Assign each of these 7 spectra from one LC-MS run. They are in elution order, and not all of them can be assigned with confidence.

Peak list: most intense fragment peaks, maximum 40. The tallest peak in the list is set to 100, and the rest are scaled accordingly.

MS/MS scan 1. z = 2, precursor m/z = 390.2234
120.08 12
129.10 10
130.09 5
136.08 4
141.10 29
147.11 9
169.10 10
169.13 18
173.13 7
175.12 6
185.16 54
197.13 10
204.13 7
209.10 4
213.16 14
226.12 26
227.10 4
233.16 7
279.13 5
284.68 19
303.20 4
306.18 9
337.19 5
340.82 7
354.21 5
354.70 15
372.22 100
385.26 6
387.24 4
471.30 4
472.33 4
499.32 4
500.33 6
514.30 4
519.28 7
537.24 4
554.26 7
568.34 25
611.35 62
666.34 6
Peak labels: no ion series assigned
Match: not identified
Neutral mass: 778.432 Da

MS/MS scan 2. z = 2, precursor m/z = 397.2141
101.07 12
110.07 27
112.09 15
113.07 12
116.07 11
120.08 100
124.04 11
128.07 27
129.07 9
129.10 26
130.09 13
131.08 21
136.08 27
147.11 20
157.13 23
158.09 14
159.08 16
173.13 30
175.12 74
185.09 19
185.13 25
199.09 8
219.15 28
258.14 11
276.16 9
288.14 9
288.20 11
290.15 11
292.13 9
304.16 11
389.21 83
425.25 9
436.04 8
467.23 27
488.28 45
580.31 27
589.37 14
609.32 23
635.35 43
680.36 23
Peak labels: 175.12 (y1 +R), 290.15 (y2 +D), 389.21 (y3 +V), 488.28 (y4 +V), 635.35 (y5 +F), 159.08 (b2 +GT), 158.09 (y1-NH3), 288.14 (b3-H2O), 131.08 (a2), 112.09 (R-NH3 immonium), 120.08 (F immonium)
Match: GTFVVDR
Match confidence: probable, 90%
Modifications: none
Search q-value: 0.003
Neutral mass: 792.414 Da
Order not shown by the fragments: G1-T2

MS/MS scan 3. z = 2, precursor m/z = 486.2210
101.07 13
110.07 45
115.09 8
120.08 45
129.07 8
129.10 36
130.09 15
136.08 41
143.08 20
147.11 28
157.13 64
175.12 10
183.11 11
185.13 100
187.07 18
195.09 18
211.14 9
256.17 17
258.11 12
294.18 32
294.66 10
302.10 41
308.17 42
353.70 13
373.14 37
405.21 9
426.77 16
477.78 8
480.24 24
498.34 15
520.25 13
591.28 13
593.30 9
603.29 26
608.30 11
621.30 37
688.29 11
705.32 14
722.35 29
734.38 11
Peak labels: no ion series assigned
Match: no peptide assigned
Neutral mass: 970.427 Da

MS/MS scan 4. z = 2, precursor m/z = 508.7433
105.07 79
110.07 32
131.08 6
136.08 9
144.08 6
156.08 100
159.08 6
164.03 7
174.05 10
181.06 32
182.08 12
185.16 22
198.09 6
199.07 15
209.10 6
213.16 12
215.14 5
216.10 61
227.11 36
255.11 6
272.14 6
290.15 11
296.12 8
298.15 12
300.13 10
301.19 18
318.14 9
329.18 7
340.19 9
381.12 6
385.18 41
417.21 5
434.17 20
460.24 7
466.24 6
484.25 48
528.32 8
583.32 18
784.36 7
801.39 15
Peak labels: no ion series assigned
Match: none found
Neutral mass: 1015.472 Da

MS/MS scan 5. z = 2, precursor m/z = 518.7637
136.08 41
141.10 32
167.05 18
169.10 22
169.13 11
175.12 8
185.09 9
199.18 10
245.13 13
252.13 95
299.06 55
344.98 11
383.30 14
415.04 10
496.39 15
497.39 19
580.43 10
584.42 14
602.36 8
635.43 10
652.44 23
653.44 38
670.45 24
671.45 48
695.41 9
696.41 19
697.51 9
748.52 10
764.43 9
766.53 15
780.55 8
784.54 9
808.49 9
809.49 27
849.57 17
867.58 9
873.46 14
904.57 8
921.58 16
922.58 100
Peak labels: 175.12 (y1 +R), 873.46 (y8), 136.08 (Y immonium)
Match: YGGDAWVIR
Match confidence: probable, 90%
Modifications: none
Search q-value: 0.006
Neutral mass: 1035.513 Da
Order not shown by the fragments: G2-I8

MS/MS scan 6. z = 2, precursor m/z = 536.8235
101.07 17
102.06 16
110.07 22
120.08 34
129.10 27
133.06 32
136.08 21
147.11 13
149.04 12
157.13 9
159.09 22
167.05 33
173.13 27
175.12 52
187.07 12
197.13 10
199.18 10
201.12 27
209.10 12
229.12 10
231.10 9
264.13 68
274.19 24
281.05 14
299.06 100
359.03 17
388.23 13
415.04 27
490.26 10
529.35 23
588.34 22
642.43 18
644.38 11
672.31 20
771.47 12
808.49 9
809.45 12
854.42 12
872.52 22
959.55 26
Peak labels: 175.12 (y1 +R), 529.35 (y4 +IQL), 642.43 (y5 +I), 771.47 (y6 +E), 872.52 (y7 +T), 959.55 (y8 +S), 201.12 (b2 +IS), 173.13 (a2), 101.07 (Q immonium), 102.06 (E immonium)
Match: ISTEIIQLR
Match confidence: probable, 95%
Modifications: none
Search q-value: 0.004
Neutral mass: 1071.632 Da
Order not shown by the fragments: I6-L8

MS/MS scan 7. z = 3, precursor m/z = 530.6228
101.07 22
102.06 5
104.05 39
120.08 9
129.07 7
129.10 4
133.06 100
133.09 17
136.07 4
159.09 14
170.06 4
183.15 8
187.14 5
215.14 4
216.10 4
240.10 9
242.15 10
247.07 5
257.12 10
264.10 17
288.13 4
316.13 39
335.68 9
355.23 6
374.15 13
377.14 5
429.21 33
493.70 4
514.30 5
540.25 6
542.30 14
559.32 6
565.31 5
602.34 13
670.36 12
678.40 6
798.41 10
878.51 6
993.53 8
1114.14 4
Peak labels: 565.31 (y4), 678.40 (y5 +I), 878.51 (y7 +SL), 993.53 (y8 +D), 602.34 (y10^2 +PL), 120.08 (F immonium)
Match: GDLTPLDSLIDFKR
Match confidence: probable, 90%
Modifications: none
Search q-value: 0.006
Neutral mass: 1588.847 Da
Order not shown by the fragments: G1-T4, P5-L6, S8-L9, D11-R14

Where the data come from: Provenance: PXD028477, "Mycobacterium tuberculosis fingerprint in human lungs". The study's record names Homo sapiens and Mycobacterium tuberculosis H37Rv. Experimental condition: material: exhaled breath condensate; extract: total protein, trypsin digest. Digested with trypsin. Data acquired on Q Exactive HF-X.